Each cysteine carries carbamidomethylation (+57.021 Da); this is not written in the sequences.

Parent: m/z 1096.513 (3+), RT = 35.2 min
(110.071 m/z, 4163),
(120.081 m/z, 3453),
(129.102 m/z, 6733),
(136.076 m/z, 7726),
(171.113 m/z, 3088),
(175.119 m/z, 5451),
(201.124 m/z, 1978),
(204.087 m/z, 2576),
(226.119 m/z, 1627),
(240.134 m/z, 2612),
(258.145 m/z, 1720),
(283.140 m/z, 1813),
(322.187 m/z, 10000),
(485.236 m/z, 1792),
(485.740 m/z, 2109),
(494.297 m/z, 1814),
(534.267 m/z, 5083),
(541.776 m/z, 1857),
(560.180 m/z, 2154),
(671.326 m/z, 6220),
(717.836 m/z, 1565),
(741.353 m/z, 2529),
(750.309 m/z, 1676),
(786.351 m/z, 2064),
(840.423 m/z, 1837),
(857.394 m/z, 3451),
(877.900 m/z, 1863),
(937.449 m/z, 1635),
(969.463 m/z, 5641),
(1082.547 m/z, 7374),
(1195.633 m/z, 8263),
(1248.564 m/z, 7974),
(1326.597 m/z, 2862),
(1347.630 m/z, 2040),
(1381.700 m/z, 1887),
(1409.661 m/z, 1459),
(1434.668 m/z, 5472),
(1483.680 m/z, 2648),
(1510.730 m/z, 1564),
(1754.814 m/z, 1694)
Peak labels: y1 +R = 175.12 | y2 +F = 322.19 | y4 +PD = 534.27 | y5 +H = 671.33 | y6 +D = 786.35 | y7 +A = 857.39 | y8²⁺ +I = 485.74 | y10 +YD = 1248.56 | y11 +V = 1347.63 | y12 +S = 1434.67 | y12²⁺ = 717.84 | b7 = 741.35 | b8 +V = 840.42 | b9 +E = 969.46 | b9²⁺ = 485.24 | b10 +L = 1082.55 | b10²⁺ = 541.78 | b11 +I = 1195.63 | b13 +GE = 1381.70 | b14 +E = 1510.73 | b16 +ED = 1754.81 | b16²⁺ = 877.90 | b27²⁺ = 1483.68 | internal IG = 171.11 | Imm-H = 110.07 | Imm-F = 120.08 | Imm-Y = 136.08
Peptide call: LRPSGDDVELIGEEEDVSVYDIADHPDFR
P(correct): 99%
PTMs: none | Formula: C142H215N37O53 | Theoretical neutral mass: 3286.5266 Da | Intensity explained: 78% | Protein's organism: Homo sapiens | Precursor neutral mass: 3286.517 Da | Stretches of unproven order: L1-D7, G12-E13, E15-D16, Y20-D21, P26-D27

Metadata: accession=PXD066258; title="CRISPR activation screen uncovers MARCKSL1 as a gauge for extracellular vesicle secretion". Sample: Homo sapiens. The protease here was trypsin. The fragments were produced by HCD.